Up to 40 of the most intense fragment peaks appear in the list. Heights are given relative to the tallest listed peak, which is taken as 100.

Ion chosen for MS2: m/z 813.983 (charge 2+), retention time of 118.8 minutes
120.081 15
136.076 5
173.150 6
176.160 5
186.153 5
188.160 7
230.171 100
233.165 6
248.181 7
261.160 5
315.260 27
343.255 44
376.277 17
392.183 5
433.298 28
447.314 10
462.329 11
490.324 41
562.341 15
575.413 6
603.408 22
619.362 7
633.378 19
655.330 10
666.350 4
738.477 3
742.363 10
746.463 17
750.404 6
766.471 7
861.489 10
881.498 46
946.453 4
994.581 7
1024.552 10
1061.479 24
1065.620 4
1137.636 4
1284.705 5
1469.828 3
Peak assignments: 230.171 (intact tag), 881.498 (b5), 343.255 (b1), 490.324 (b2), 433.298 (y2), 315.260 (a1), 603.408 (b3), 633.378 (y4), 376.277 (y1), 746.463 (y5), 120.081 (immonium F), 562.341 (y3), 462.329 (a2), 861.489 (y6), 1024.552 (y7), 994.581 (b6), 766.471 (b4), 575.413 (a3), 233.165 (internal-FL-CO), 136.076 (immonium Y), 261.160 (internal-FL), 1284.705 (y9), 392.183 (internal-LYD), 1137.636 (y8), 1065.620 (b7), 738.477 (a4)
Top candidate: [+229.1629]-LFLYDIAEGK[+229.1629]
Reliability: 99%
Close rivals: nothing close
Elemental formula: C72[13C]8H125N13[15N]2O20; Bonds covered: 9 of 9; Source protein: Serine/threonine-protein kinase MRCK alpha (Cdc42bpa, Q3UU96); Species: Mus musculus; Observed mass: 1625.951 Da

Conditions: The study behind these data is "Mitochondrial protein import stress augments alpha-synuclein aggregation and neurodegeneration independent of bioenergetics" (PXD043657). Origin (species): Mus musculus. Experimental condition: material: spinal cord, Triton X-100 insoluble fraction; extract: 0.5% Triton X-100 insoluble fraction. Proteins were digested with trypsin. Measurements were performed with Orbitrap Fusion Lumos as the instrument.